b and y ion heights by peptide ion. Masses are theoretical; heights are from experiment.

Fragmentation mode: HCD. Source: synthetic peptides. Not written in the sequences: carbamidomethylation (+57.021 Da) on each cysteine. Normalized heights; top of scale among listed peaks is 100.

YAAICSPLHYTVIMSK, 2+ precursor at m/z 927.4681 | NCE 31
147.113:14 (y1+)
234.145:43 (y2+)
235.108:73 (b2+)
306.145:100 (b3+)
365.185:41 (y3+)
419.229:9 (b4+)
478.269:20 (y4+)
489.758:3 (y8++)
577.338:6 (y5+)
579.260:3 (b5+)
588.779:1 (b10++)
594.826:6 (y10++)
638.342:8 (y11++)
639.303:4 (b11++)
666.292:3 (b6+)
678.385:11 (y6+)
688.837:2 (b12++)
718.357:15 (y12++)
745.379:2 (b13++)
763.344:1 (b7+)
774.899:14 (y13++)
810.418:17 (y14++)
841.449:17 (y7+)
845.936:5 (y15++)
876.428:2 (b8+)
978.508:17 (y8+)
1013.487:9 (b9+)
1091.592:4 (y9+)
1176.551:7 (b10+)
1188.645:34 (y10+)
1275.677:22 (y11+)
1277.598:9 (b11+)
1376.667:15 (b12+)
1435.707:35 (y12+)
1489.751:13 (b13+)
1548.791:5 (y13+)
1619.828:4 (y14+)
1620.791:8 (b14+)
1690.865:1 (y15+)

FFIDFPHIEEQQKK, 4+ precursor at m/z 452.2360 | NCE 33
147.113:9 (y1+)
275.208:8 (y2+)
295.144:10 (b2+)
347.189:2 (y8+++)
379.540:4 (y9+++)
403.266:3 (y3+)
451.751:2 (y7++)
520.280:47 (y8++)
531.325:4 (y4+)
568.807:100 (y9++)
642.341:25 (y10++)
660.367:9 (y5+)
699.854:48 (y11++)
756.396:9 (y12++)
766.364:1 (b12++)
789.410:24 (y6+)
902.494:27 (y7+)
1039.553:11 (y8+)
1136.606:9 (y9+)

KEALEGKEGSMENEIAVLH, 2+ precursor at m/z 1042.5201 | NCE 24
156.077:41 (y1+)
269.161:48 (y2+)
368.229:13 (y3+)
439.266:24 (y4+)
571.309:15 (b5+)
756.425:14 (b7+)
823.391:12 (b15++)
858.909:24 (b16++)
885.468:17 (b8+)
908.443:42 (b17++)
913.951:28 (y17++)
942.489:15 (b9+)
964.985:100 (b18++)
978.473:25 (y18++)
1199.573:18 (y11+)